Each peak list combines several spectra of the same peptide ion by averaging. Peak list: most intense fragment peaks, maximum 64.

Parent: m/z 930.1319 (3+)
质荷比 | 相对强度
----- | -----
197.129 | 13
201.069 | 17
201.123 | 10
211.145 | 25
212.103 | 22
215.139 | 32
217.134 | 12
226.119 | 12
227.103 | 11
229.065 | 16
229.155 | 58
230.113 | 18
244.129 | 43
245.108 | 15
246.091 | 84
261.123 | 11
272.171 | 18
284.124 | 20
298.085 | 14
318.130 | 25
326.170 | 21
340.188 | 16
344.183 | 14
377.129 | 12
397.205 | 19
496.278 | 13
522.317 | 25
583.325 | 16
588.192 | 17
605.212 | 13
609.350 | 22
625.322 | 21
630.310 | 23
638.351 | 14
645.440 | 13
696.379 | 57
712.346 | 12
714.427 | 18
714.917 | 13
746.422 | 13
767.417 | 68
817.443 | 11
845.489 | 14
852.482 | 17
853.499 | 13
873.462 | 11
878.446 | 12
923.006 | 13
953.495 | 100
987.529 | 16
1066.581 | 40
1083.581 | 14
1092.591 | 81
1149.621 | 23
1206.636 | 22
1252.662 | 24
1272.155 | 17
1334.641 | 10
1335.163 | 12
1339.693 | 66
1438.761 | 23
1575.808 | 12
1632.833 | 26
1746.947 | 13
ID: MNMNNPLEVLGHVSWLWASSPLHR
Confidence in the match: secure
Modifications: none
Elemental formula: C125H190N36O33S2
Matched peaks: 953.495 y8 | 246.091 b2 | 1092.591 y19^2 | 767.417 y7 | 1339.693 y11 | 696.379 y6 | 1066.581 y9 | 1632.833 y14 | 211.145 internal-PL | 522.317 y4 | 1252.662 y10 | 1438.761 y12 | 1149.621 y20^2 | 1206.636 y21^2 | 212.103 internal-NP | 609.350 y5 | 1272.155 y22^2 | 588.192 b5-NH3 | 987.529 y17^2 | 229.065 b2-NH3 | 340.188 internal-PLE | 1083.581 y19-H2O^2 | 923.006 y16^2 | 605.212 b5 | 377.129 b3 | 1575.808 y13 | 873.462 y15^2

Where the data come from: Sample origin: Escherichia coli. The spectra were recorded with HCD fragmentation.